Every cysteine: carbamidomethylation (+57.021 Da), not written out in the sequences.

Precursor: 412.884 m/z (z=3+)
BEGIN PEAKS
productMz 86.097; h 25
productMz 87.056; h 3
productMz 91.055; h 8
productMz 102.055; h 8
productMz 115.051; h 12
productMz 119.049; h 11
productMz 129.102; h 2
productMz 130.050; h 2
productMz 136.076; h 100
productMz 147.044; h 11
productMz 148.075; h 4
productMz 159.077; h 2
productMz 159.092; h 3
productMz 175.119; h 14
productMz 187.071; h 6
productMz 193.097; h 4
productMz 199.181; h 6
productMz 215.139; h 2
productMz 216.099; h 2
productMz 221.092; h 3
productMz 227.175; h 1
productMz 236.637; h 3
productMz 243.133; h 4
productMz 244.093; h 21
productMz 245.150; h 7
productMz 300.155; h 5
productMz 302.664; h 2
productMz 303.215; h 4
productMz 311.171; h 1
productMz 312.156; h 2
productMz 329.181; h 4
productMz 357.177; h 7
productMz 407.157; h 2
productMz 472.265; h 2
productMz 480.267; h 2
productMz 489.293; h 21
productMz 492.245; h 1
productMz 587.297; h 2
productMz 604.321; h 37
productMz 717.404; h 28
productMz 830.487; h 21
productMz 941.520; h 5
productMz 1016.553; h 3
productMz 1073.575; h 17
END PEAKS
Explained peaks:
86.097	Imm-L/I
87.056	internal GG-CO
102.055	Imm-E
115.051	internal GG
136.076	Imm-Y
159.077	internal GE-CO
159.092	Imm-W
175.119	y1
187.071	internal GE
193.097	a2
199.181	internal LI-CO
215.139	internal EL-CO
221.092	b2
227.175	internal LI
236.637	y3-NH3(2+)
243.133	internal EL
244.093	internal GGE
245.150	y3(2+)
300.155	internal GEL
302.664	y4(2+)
303.215	y2
357.177	internal GGEL
407.157	b4
472.265	y3-NH3
480.267	y7(2+)
489.293	y3
587.297	y4-NH3
604.321	y4
717.404	y5
830.487	y6
941.520	y7-H2O
1016.553	y8
1073.575	y9
Putative peptide: YGGELIDWKR (99%)
Formula: C57H85N15O16; Calculated monoisotopic mass: 1235.6299 Da; Backbone bonds with an ion: 9 of 9; Protein: Lysozyme (NEMVEDRAFT_v1g242983, A7S5E7); Neutral mass: 1235.630 Da

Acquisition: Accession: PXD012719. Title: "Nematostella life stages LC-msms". Organism: Nematostella vectensis. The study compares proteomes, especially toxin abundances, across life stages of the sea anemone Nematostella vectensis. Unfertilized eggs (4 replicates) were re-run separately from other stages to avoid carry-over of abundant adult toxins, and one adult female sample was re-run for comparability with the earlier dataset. Enzyme: trypsin. For these measurements the instrument was Q Exactive. Where isotope peaks gave a fragment's charge, it was converted to its singly charged m/z.